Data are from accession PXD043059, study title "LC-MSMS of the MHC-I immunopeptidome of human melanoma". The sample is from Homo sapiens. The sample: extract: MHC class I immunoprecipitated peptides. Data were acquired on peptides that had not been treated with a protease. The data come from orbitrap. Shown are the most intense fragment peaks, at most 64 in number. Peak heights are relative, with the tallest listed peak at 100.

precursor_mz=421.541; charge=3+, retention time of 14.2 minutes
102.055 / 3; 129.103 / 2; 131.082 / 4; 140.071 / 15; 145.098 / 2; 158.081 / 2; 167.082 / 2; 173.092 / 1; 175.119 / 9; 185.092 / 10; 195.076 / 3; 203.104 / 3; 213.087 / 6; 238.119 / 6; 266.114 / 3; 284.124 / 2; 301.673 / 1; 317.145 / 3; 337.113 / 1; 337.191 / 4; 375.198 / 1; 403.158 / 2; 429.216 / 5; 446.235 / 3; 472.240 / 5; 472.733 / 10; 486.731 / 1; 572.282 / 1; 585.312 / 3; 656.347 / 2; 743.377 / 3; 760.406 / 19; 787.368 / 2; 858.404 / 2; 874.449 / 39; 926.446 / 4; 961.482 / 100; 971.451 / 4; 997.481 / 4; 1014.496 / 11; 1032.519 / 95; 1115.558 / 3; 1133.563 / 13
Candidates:
* ETASNSARAAER: 99%
PTMs: none | Intensity explained: 82% | Bonds covered: 10 of 11 | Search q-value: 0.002 | Taxon: Homo sapiens | Residues whose order the peaks leave open: A10-E11
Assigned peaks: a1 at 102.06, int(TA-CO) at 145.10, int(TA) at 173.09, y1 at 175.12, a2 at 203.10, b2-H2O at 213.09, b3-H2O at 284.12, y5^2 at 301.67, y6^2 at 337.19, y3 at 375.20, y4 at 446.24, y9-H2O^2 at 472.24, y9-NH3^2 at 472.73, y5-NH3 at 585.31, y6-NH3 at 656.35, y7-NH3 at 743.38, y7 at 760.41, y8 at 874.45, y9 at 961.48, y10-H2O at 1014.50, y10 at 1032.52, y11-H2O at 1115.56, y11 at 1133.56